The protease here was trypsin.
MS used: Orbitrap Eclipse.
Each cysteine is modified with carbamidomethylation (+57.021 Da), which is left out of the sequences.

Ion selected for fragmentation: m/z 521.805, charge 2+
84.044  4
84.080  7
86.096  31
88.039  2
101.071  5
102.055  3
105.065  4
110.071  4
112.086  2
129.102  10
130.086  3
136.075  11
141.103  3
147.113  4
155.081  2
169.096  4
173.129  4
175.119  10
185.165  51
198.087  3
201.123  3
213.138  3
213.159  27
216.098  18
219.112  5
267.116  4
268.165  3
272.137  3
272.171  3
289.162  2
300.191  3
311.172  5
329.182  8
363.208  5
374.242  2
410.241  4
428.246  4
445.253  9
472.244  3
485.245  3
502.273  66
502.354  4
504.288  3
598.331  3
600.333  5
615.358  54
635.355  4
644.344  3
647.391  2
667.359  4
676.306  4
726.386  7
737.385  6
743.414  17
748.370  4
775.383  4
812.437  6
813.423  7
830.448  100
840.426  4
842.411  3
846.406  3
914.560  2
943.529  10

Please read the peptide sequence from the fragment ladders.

A neutral mass of 1041.595 Da follows from the precursor at m/z 521.805 with charge 2+.

From a start of water plus a proton (19.018), the y ions read from the C-terminal end:
y1 175.119: +156.101 = R
y2 289.162: +114.043 = N
y 445.253: +156.091 = a gap that could be R, or G + V
y 502.273: +57.020 = G
y 615.358: +113.085 = L/I
y 743.414: +128.056 = Q
y 830.448: +87.034 = S
y 943.529: +113.081 = L/I
Delta (MH+ - last y): 99.07 = V

Start at 1.007 (a proton) and follow the b series from the N-terminus:
b2 213.159: +212.152 = a gap that could be L/I + V
b3 300.191: +87.032 = S
b4 428.246: +128.055 = Q

These steps get as far as VLSQLG<156.091>NR, leaving the gaps open. Mass does not tell L from I, so L stands for either.

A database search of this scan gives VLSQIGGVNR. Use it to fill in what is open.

GV accounts for the 156.091 gap (calc. 156.090).
Total: 1041.593 Da calculated, 1041.595 Da from the precursor.

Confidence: very strong
What each peak is: imm Q-NH3 = 84.044, imm L/I = 86.096, imm Q = 101.071, imm R-NH3 = 112.086, internal LS-CO = 173.129, y1 = 175.119, a2 = 185.165, internal SQ-H2O = 198.087, internal LS = 201.123, b2 = 213.159, internal SQ = 216.098, y2-NH3 = 272.137, y2 = 289.162, b3 = 300.191, internal LSQ-H2O = 311.172, internal LSQ = 329.182, b4-H2O = 410.241, b4 = 428.246, y4 = 445.253, y5-NH3 = 485.245, y5 = 502.273, y6-NH3 = 598.331, y6 = 615.358, y7-NH3 = 726.386, y7 = 743.414, y8-H2O = 812.437, y8-NH3 = 813.423, y8 = 830.448, y9 = 943.529